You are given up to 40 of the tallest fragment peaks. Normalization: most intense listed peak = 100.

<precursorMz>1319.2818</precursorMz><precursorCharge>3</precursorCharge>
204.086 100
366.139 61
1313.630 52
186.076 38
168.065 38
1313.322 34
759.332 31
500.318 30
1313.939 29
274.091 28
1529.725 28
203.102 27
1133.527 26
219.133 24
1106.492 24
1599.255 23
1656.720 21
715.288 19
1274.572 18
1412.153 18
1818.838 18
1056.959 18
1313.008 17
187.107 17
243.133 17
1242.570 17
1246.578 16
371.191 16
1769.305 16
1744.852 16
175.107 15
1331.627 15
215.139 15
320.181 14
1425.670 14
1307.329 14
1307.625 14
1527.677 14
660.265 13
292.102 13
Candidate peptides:
  LEQC(cam)EVPEREEQEQQAEVSKPTPTPEGTSQDVTTV - 90%
Calculated monoisotopic mass: 3954.8277 Da
Share of listed intensity explained: 43%
Bonds covered: 14 of 34
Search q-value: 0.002
Peaks accounted for: y2+ (219.13); y3+ (320.18); y11+ (1133.53); y13+ (1331.63); y15+ (1529.73); y17+ (1744.85); y29++ (1599.26); b2+ (243.13); b3+ (371.19); b5+ (660.27); b6+ (759.33); b12+ (1527.68); b13+ (1656.72); b17++ (1056.96); b18++ (1106.49); b24++ (1412.15); b31++ (1769.31); b32++ (1818.84); a2+ (215.14); TT-CO internal (175.11); VS internal (187.11); TT internal (203.10)

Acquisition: The digestion used trypsin. Fragmentation: HCD.